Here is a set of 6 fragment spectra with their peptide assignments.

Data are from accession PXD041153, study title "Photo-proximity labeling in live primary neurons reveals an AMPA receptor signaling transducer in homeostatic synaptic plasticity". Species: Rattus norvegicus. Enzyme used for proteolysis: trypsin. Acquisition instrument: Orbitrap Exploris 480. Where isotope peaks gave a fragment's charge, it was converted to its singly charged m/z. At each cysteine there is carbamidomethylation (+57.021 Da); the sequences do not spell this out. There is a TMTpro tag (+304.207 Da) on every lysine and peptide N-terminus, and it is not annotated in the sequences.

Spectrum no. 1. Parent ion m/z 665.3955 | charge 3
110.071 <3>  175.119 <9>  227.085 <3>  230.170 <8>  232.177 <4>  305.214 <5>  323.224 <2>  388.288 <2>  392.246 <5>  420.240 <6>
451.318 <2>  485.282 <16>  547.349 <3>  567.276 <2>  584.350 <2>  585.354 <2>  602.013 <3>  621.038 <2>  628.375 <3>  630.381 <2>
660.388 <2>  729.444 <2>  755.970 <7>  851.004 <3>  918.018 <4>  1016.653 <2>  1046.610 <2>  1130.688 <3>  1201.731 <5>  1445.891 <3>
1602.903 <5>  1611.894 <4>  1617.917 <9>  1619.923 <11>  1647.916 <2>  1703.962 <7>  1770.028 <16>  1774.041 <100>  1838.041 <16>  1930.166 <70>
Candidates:
* DM(+15.99)LLANKVPAAAR | probable, 90%
Matched peaks: 175.12 is y1; 305.21 is whole tag; 392.25 is a1; 420.24 is b1; 485.28 is y5; 567.28 is b2; 584.35 is y6; 729.44 is b4-CH4SO; 1016.65 is y7; 1130.69 is y8; 1201.73 is y9; 1445.89 is b8-CH4SO

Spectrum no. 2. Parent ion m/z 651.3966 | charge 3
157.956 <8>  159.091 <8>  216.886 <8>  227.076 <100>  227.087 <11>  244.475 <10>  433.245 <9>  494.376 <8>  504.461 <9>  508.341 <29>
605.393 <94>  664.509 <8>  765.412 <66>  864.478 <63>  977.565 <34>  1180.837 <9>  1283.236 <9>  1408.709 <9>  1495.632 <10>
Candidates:
* MLSEVLLVSAPGK | probable, 90%
Matched peaks: 508.34 is y2; 605.39 is y3; 765.41 is b4; 864.48 is b5; 977.57 is b6

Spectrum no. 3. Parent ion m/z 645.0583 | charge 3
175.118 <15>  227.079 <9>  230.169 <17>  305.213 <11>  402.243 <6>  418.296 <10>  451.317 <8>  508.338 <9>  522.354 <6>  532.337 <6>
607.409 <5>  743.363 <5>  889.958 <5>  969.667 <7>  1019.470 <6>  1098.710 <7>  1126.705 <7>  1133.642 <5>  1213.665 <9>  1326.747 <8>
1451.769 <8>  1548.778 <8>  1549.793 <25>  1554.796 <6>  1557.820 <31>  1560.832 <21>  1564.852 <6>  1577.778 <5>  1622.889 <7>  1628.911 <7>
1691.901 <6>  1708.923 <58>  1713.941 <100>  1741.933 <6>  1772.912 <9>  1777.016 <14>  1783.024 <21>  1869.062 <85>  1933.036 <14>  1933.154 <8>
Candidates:
* KEESMLVGK | probable, 90%
Matched peaks: 305.21 is whole tag; 451.32 is y1; 508.34 is y2; 607.41 is y3; 1213.67 is b5; 1326.75 is b6; 1933.15 is precursor

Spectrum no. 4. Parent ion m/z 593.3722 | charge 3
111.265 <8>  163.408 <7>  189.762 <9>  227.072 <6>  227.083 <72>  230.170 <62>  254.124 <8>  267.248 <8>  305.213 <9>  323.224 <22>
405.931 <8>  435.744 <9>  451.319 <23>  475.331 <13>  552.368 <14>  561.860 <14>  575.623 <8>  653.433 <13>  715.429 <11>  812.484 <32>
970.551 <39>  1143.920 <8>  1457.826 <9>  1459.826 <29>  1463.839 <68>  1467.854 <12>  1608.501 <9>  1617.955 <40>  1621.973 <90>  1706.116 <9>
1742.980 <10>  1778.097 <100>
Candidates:
* KAPASYTK | probable, 90%
Matched peaks: 305.21 is whole tag; 451.32 is y1; 552.37 is y2; 715.43 is y3; 970.55 is y6; 1778.10 is precursor

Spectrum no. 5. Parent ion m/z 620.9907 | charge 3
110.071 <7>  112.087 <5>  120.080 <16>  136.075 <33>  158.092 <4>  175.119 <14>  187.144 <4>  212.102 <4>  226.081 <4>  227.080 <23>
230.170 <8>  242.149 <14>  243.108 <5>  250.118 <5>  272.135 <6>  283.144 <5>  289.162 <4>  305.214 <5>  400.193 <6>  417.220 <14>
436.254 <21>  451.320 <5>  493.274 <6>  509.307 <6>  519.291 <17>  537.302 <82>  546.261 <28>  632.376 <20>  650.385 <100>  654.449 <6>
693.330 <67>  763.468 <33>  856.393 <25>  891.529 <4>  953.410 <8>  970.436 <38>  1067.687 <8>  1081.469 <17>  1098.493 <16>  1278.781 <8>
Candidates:
* MTILQNYFEQNR | secure, 99%
Matched peaks: 112.09 is imm(R-NH3); 120.08 is imm(F); 136.08 is imm(Y); 158.09 is y1-NH3; 175.12 is y1; 242.15 is LQ internal; 243.11 is QN internal; 272.14 is y2-NH3; 289.16 is y2; 305.21 is whole tag; 400.19 is y3-NH3; 417.22 is y3; 436.25 is b1; 509.31 is a2; 519.29 is b2-H2O; 537.30 is b2; 546.26 is y4; 632.38 is b3-H2O; 650.39 is b3; 693.33 is y5; 763.47 is b4; 856.39 is y6; 891.53 is b5; 953.41 is y7-NH3; 970.44 is y7; 1081.47 is y8-NH3; 1098.49 is y8

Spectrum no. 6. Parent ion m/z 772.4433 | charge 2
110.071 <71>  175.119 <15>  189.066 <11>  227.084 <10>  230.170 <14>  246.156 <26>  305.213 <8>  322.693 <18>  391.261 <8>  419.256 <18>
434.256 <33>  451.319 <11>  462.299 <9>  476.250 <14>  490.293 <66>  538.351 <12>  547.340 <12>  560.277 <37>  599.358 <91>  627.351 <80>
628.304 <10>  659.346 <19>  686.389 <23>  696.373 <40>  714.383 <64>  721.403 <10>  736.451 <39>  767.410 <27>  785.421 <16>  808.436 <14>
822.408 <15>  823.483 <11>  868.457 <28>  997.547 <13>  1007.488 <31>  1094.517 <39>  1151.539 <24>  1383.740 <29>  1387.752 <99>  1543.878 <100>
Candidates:
* EISSSPTSK | probable, 90%
Matched peaks: 305.21 is whole tag; 434.26 is b1; 451.32 is y1; 538.35 is y2; 547.34 is b2; 721.40 is b4; 736.45 is y4; 808.44 is b5; 823.48 is y5; 997.55 is y7; 1543.88 is precursor